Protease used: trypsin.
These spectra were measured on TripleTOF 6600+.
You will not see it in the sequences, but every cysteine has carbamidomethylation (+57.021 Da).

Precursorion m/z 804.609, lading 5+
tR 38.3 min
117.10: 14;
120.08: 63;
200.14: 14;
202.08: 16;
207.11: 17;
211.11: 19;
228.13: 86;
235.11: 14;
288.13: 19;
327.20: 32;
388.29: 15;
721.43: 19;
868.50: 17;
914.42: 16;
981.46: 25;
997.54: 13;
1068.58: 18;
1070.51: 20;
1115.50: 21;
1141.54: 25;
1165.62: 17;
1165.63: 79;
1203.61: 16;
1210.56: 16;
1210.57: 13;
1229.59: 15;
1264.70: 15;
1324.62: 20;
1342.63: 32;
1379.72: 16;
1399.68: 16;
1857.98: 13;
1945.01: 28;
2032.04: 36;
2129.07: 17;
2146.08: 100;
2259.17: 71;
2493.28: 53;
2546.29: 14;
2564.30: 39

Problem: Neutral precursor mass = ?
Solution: That works out to 4018.009 Da: (m/z − 1.00728) × 5.

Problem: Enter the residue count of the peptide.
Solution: Its length is 37 residues.

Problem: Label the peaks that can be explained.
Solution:
- y3 +LKK, 388.29
- y6 +FAD, 721.43
- y7 +F, 868.50
- y8 +E, 997.54
- y9 +A, 1068.58
- y10 +P, 1165.63
- y11 +V, 1264.70
- y12 +D, 1379.72
- y16, 1857.98
- y17 +S, 1945.01
- y18 +S, 2032.04
- y19 +N, 2146.08
- y20 +L, 2259.17
- y21^2 +F, 1203.61
- y22 +S, 2493.28
- y23 +A, 2564.30
- b2 +VQ, 228.13
- b3 +V, 327.20
- b10, 1070.51
- b11 +A, 1141.54
- b13 +SN, 1342.63
- y19-NH3, 2129.07
- y23-H2O, 2546.29
- b2-NH3, 211.11
- b9-H2O, 981.46
- b12-H2O, 1210.57
- b13-H2O, 1324.62
- a2, 200.14
- int. SN, 202.08
- int. SF-CO, 207.11
- int. SF, 235.11
- F immonium, 120.08

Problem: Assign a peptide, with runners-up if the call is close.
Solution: VQVADNKDEAASNIASFLNSSIVEHDVPAEFFADLKK
Est. probability: 99%

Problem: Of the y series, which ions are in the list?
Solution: y3, y6, y7, y8, y9, y10, y11, y12, y16, y17, y18, y19, y20, y21, y22 and y23.

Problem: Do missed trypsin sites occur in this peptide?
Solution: Missed cleavage count: 2; located after K7 and K36.

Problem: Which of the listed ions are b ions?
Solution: b2, b3, b10, b11 and b13.

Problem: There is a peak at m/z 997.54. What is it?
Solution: Ion y8 is the peak at m/z 997.54: the last 8 residues (EFFADLKK), charge 1+.